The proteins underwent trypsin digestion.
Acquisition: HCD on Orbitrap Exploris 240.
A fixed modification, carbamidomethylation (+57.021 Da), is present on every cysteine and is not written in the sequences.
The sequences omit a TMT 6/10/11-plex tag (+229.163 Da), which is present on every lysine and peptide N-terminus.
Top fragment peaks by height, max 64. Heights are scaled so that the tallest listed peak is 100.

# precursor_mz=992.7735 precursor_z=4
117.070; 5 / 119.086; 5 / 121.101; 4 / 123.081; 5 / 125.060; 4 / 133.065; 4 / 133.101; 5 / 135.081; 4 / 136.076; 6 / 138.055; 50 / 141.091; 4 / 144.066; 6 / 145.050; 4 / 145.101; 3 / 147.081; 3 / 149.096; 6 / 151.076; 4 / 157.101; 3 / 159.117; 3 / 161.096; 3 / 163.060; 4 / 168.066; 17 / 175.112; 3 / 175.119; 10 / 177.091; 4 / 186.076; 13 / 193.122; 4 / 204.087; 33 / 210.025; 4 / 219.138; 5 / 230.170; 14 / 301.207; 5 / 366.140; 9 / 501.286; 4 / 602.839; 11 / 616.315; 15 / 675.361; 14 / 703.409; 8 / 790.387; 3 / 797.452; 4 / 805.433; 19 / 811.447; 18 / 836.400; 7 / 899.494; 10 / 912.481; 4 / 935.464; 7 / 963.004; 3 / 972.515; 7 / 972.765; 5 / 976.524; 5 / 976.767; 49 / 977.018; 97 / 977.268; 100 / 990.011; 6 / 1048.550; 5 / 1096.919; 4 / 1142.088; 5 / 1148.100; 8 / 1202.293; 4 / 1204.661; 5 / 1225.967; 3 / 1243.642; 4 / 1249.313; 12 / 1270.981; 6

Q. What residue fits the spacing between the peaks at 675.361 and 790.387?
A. Taking the difference yields 115.026, in agreement with aspartate (D), residue mass 115.027.

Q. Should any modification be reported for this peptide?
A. Yes, this peptide carries oxidation on M12.

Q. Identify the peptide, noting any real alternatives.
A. AAEDYGVIKTDM[Oxidation]FQTVDLYEGKDMAAVQR
Confidence in the match: 0.99

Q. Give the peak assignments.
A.
  136.08 immonium Y
  175.12 y1+
  230.17 whole tag
  301.21 b1+
  501.29 b3+
  602.84 y9++
  616.32 b4+
  675.36 y6+
  703.41 b9++
  790.39 y7+
  805.43 y12++
  811.45 b11++
  836.40 b6+
  912.48 y14++
  935.46 b7+
  963.00 y15++
  976.77 precursor-CH4SO++++
  977.02 precursor-CH4SO++++ isotope
  977.27 precursor-CH4SO++++ 2nd isotope
  1048.55 b8+
  1204.66 y9+